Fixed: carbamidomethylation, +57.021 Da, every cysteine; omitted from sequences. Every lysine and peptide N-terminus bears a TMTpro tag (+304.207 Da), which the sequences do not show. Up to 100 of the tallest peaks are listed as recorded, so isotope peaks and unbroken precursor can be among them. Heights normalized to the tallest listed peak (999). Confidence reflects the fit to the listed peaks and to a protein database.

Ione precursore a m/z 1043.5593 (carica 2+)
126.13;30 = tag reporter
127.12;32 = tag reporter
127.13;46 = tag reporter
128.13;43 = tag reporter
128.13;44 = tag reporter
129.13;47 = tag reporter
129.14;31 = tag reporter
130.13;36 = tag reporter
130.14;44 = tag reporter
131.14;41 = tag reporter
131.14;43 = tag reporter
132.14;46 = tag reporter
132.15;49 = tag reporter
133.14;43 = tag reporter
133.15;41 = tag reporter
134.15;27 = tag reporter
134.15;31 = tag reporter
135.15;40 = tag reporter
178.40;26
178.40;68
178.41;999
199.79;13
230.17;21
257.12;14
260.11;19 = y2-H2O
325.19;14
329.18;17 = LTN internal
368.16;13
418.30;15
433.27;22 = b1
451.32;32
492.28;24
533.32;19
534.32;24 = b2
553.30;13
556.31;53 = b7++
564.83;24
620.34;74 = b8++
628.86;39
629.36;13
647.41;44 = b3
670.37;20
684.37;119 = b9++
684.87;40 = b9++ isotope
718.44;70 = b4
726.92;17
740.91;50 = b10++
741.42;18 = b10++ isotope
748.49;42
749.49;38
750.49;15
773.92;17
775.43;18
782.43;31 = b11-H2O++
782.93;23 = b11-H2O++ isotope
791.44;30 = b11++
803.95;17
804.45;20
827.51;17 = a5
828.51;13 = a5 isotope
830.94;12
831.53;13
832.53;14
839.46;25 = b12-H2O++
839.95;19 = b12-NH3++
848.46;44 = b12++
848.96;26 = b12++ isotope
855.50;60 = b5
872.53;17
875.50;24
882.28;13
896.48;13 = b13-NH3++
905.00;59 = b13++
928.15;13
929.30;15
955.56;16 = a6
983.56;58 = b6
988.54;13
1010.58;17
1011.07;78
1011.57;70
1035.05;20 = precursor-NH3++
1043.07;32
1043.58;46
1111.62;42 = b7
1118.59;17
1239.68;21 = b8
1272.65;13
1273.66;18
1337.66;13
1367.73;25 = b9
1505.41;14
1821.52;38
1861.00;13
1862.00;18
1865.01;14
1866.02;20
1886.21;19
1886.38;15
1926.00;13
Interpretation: QTIAHQQQQLTNLQM
ID confidence: secure, 99%
Elemental formula: C82[13C]7H149N25[15N]2O28S; Precursor error: +3.8 ppm; Cleavages seen: 13 of 14; Protein match: Poly(U)-binding-splicing factor PUF60 (PUF60, Q9UHX1); Residues: 86-100; Organism: Homo sapiens; Specificity: one end was not made by the enzyme; Residues whose order the peaks leave open: Q14-M15

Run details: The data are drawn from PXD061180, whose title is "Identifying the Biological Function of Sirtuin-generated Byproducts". Organism of origin: Homo sapiens. Experimental condition: strain: HCT116; material: cell lysate; extract: soluble fraction after 48-58 °C heat gradient; multiplexed treatments: water control, O-acetyl-ADP-ribose, ADP-ribose, nicotinamide, NAD, AMP (1 mM each). Digestion protease: trypsin. Setup: Orbitrap Fusion Lumos, HCD.